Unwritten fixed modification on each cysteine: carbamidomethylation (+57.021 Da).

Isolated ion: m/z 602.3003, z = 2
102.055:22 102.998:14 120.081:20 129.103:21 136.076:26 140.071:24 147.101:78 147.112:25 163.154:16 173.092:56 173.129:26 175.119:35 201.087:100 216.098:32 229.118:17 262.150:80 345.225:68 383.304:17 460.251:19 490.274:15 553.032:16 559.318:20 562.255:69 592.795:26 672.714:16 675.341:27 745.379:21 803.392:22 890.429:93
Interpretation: EAISQIANDSR, 99%
Modified residues: none; Chemical formula: C48H82N16O20; Calculated mass: 1202.5891 Da; Precursor mass error: -2.6 ppm; Intensity explained: 52%
Fragment annotation: a1 at 102.06, a2 at 173.09, y1 at 175.12, b2 at 201.09, SQ internal at 216.10, y2 at 262.15, y5 at 562.26, y6 at 675.34, y7 at 803.39, y8 at 890.43

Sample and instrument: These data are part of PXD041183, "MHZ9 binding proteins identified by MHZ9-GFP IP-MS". The sample under study is from Oryza sativa. Recorded for this sample: material: etiolated seedlings; treatment: ethylene; dose: 10 μL/L; time: 8 h ethylene, 2-day-old seedlings; extract: GFP-Trap immunoprecipitation. The peptides result from digestion with trypsin. Spectra from Q Exactive.